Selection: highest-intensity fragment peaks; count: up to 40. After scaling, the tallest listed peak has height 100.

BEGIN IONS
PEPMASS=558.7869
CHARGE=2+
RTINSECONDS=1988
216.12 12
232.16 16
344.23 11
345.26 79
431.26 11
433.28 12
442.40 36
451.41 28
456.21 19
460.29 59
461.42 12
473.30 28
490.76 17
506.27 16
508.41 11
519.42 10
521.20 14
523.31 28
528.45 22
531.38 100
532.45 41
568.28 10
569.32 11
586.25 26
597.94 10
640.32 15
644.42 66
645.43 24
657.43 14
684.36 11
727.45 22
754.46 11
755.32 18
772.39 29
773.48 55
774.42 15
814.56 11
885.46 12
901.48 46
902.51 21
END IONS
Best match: no reliable match
Measured neutral mass: 1115.559 Da

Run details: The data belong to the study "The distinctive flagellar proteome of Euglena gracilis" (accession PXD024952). The sample derives from Euglena gracilis. The sample: strain: Z1; medium: Hutner's medium; material: flagellar fraction. Proteolysis: trypsin. Run on LTQ Orbitrap Velos, fragmented with CID. MS2 resolution: low (0.5 m/z tolerance).